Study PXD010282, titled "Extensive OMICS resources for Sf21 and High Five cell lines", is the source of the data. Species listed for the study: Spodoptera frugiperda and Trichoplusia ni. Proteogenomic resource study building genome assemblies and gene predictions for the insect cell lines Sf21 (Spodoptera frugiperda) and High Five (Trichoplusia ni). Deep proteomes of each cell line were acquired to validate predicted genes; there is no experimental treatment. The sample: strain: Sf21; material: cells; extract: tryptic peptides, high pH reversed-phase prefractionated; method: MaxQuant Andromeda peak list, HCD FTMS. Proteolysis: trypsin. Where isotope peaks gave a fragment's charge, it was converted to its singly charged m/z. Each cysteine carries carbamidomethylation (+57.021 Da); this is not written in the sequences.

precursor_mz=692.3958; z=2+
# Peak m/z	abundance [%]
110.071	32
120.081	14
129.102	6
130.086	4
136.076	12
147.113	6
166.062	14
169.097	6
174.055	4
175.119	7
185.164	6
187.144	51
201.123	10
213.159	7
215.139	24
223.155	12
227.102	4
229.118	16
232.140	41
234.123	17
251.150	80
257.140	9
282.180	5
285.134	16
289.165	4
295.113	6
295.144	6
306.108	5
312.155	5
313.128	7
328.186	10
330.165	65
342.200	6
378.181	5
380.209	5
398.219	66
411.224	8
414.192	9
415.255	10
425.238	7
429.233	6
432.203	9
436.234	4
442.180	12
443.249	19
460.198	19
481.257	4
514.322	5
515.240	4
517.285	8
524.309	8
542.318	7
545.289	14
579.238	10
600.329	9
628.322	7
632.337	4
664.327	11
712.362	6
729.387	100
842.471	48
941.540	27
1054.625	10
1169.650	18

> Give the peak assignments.
m/z 175.119: y1
m/z 232.140: y2
m/z 632.337: y6
m/z 729.387: y7
m/z 842.471: y8
m/z 941.540: y9
m/z 1054.625: y10
m/z 1169.650: y11
m/z 215.139: b2
m/z 330.165: b3
m/z 443.249: b4
m/z 542.318: b5
m/z 712.362: y7-NH3
m/z 312.155: b3-H2O
m/z 425.238: b4-H2O
m/z 524.309: b5-H2O
m/z 187.144: a2
m/z 415.255: a4
m/z 514.322: a5
m/z 169.097: internal PA
m/z 185.164: internal LV-CO
m/z 201.123: internal LD-CO
m/z 213.159: internal LV
m/z 229.118: internal LD
m/z 282.180: internal IPA
m/z 328.186: internal DLV
m/z 342.200: internal LDL

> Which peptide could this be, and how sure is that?
* TLDLVIPALTDGR (99%)

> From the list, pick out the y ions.
y1, y2, y6, y7, y8, y9, y10 and y11.

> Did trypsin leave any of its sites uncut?
None present.

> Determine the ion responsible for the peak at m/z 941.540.
Peak at m/z 941.540, assigned y9: the last 9 residues (VIPALTDGR), charge 1+.